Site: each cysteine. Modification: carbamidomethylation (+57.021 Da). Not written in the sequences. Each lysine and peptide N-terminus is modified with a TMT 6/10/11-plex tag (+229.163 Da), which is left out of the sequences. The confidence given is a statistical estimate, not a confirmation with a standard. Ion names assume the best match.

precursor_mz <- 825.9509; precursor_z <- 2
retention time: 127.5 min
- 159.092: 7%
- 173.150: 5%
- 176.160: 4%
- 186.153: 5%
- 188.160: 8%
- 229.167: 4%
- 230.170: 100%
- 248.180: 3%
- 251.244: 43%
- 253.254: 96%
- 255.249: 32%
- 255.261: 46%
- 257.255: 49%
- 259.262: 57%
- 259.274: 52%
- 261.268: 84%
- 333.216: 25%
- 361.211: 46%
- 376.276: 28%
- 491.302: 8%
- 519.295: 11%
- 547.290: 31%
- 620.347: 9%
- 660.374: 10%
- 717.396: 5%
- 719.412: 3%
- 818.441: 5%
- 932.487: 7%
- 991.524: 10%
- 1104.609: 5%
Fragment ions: y1 = 376.276; y2 = 491.302; y3 = 620.347; y4 = 719.412; y7 = 991.524; y8 = 1104.609; b1 = 361.211; b2 = 547.290; b3 = 660.374; b4 = 717.396; b5 = 818.441; b6 = 932.487; a1 = 333.216; a2 = 519.295; Imm-W = 159.092; tag ion = 230.170
Top candidate: MWLGTNVEDK, 99%
Elemental formula: C68[13C]8H121N15[15N]2O21S; Monoisotopic mass: 1649.8853 Da; Bonds covered: 9 of 9; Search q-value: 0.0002; Taxon: Mytilus galloprovincialis; Measured neutral mass: 1649.887 Da; Order not fixed by the main ion series: none

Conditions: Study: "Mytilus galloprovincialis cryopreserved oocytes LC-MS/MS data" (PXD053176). The sample originates from Mytilus galloprovincialis. Sample details: material: oocytes; multiplexed conditions: seawater control, DMSO 1.5 M, ethylene glycol 1.5 M, each cryoprotectant with flash freezing or monitored slow freezing; fraction: 6. The proteins had been digested by trypsin. The data come from LTQ Orbitrap Elite.